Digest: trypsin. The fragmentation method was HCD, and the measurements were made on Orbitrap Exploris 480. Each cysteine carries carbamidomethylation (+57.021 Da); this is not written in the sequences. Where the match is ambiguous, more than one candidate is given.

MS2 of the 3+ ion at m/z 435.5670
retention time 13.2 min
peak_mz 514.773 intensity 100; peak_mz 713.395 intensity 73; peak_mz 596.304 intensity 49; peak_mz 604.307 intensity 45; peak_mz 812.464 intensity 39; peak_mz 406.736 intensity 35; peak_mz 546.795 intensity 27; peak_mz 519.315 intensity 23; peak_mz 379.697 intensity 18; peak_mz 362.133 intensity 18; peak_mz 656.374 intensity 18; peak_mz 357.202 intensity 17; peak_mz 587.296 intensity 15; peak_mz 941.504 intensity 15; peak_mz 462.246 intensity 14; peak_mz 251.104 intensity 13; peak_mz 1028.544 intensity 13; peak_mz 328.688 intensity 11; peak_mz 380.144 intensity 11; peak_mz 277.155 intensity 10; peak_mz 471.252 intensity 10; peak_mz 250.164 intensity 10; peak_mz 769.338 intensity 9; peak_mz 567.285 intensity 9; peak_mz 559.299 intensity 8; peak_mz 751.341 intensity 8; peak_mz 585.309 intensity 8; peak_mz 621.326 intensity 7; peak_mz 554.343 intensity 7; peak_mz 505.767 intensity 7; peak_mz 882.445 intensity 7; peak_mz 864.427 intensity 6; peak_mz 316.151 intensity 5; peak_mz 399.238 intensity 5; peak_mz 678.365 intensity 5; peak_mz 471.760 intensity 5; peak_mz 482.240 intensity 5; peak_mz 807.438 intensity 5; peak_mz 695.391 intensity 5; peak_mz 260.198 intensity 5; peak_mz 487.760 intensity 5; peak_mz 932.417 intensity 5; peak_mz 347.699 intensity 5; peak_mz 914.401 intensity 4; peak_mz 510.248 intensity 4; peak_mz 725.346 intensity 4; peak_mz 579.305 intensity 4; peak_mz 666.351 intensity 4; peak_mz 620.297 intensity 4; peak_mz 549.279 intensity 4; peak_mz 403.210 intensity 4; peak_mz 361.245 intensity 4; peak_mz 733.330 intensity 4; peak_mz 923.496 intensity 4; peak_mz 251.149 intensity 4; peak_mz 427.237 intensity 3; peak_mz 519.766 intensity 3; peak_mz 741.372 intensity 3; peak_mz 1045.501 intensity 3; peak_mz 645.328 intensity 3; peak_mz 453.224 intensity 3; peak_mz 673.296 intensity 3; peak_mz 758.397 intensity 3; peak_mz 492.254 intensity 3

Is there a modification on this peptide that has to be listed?
No, none to report.

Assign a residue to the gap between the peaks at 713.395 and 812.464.
A gap of 99.069 fits valine (V), residue mass 99.068.

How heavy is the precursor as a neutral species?
The neutral mass is 1303.679 Da, from (m/z − 1.00728) × 3.

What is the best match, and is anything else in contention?
- IYSEVGHGTTIK 99%

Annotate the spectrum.
  260.20 y2
  361.25 y3
  519.32 y5
  656.37 y6
  328.69 y6^2
  713.40 y7
  357.20 y7^2
  812.46 y8
  406.74 y8^2
  941.50 y9
  471.25 y9^2
  1028.54 y10
  514.77 y10^2
  596.30 y11^2
  277.16 b2
  1045.50 b10
  695.39 y7-H2O
  923.50 y9-H2O
  505.77 y10-H2O^2
  587.30 y11-H2O^2
  251.10 int. YS
  316.15 int. SEV
  362.13 int. YSE-H2O
  380.14 int. YSE

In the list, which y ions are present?
y2, y3, y5, y6, y7, y8, y9, y10 and y11.